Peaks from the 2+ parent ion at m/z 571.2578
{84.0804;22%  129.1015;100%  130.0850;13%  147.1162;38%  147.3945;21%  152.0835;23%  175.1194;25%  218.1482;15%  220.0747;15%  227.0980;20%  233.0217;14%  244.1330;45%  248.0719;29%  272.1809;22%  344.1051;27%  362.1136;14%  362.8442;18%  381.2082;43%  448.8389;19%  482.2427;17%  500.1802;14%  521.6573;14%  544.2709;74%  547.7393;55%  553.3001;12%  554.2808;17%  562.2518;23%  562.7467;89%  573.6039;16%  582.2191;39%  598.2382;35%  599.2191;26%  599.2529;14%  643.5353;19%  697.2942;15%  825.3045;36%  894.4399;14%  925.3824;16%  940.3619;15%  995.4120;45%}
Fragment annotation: 129.1015: y1-H2O, 562.7467: precursor-NH3++, 544.2709: y4, 995.4120: b8, 381.2082: y3, 598.2382: b5, 248.0719: b2, 344.1051: b3-H2O, 562.2518: precursor-H2O++, 84.0804: imm. K-NH3, 482.2427: y8-H2O++, 220.0747: a2, 218.1482: y2, 362.1136: b3, 894.4399: y7, 130.0850: y1-NH3
Matches: {"C(cam)SNHVYYAK": "99%"}
Modified residues: carbamidomethylation on C1
Share of listed intensity explained: 51%
Organism: Equus caballus
Neutral mass: 1140.501 Da
Order not fixed by the main ion series: C1-S2, H4-V5

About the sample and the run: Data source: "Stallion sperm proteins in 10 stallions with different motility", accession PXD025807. The sample analysed here came from Equus caballus. Conditions of this sample: material: spermatozoa; method: reversed-phase UHPLC, positive ESI, Q-TOF, auto MS/MS, label-free. Cleaved with trypsin. Peptide fragmentation: CID.